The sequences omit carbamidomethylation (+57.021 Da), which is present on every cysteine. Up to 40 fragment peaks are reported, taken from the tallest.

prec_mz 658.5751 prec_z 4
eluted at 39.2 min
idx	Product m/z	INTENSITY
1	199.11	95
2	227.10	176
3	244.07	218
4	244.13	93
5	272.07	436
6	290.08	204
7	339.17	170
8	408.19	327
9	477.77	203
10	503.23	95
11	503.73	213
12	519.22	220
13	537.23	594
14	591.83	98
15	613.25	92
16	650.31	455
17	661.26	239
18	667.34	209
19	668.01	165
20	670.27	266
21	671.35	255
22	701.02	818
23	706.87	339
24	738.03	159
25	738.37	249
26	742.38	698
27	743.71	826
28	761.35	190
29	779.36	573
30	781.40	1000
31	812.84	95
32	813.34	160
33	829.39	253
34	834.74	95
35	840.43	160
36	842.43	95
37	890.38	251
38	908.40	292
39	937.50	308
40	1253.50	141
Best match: ECLQTCRTVAACNLPIVRGPCR, probability 0.90
Modified residues: only the fixed ones
Precursor error: +1.9 ppm
Protein match: Protein AMBP (AMBP, P02760)
Protein positions: 276-297
Taxon: Homo sapiens
Order not fixed by the main ion series: C6-R7, T8-V9, C12-L14, P15-R22
Peak assignments:
b_2-H2O: 272.07
b_2: 290.08
y_8^2+: 477.77
CLQT internal: 503.23
y_17^3+: 667.34
y_11^2+: 671.35
y_18^3+: 701.02
y_12^2+: 706.87
y_13^2+: 742.38
y_19^3+: 743.71
y_20^3+: 781.40
y_21^3+: 834.74
y_15^2+: 842.43
y_8-NH3: 937.50

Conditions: In terms of species, the sample is from Homo sapiens. Conditions of this sample: material: urine; method: MStern blot, Q Exactive, 75 min gradient, DDA. Digestion: trypsin. Fragmentation | HCD.